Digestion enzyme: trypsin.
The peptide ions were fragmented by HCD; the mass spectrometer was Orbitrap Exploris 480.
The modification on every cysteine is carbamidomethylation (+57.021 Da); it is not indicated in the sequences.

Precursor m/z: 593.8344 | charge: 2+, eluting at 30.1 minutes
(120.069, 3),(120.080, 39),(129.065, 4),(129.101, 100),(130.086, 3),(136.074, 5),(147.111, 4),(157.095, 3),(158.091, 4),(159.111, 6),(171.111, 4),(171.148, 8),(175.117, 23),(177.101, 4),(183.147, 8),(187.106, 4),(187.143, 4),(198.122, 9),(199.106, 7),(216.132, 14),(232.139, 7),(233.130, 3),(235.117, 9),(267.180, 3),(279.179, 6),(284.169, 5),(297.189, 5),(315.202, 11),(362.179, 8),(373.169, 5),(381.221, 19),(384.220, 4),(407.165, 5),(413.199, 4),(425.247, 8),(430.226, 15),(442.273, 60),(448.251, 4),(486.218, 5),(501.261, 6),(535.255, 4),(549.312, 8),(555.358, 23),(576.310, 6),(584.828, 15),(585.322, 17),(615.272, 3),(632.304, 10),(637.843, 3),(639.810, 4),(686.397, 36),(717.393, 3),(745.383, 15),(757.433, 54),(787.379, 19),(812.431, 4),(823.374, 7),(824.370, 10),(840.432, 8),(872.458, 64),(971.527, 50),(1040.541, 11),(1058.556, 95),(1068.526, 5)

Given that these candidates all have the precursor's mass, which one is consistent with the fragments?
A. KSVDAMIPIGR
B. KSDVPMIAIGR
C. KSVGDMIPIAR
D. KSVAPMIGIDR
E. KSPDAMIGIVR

It's A: KSVDAMIPIGR.

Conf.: 99%
Peak labels: 158.091: y1-NH3, 159.111: int. SV-CO, 171.111: int. IG, 175.117: y1, 187.106: int. SV, 198.122: b2-H2O, 199.106: b2-NH3, 216.132: b2, 232.139: y2, 297.189: b3-H2O, 315.202: b3, 373.169: int. SVDA, 413.199: b4-NH3, 425.247: y4-NH3, 430.226: b4, 442.273: y4, 501.261: b5, 555.358: y5, 584.828: precursor-H2O 2+, 585.322: precursor-NH3 2+, 615.272: b6-NH3, 632.304: b6, 686.397: y6, 717.393: a7, 745.383: b7, 757.433: y7, 872.458: y8, 971.527: y9, 1040.541: y10-H2O, 1058.556: y10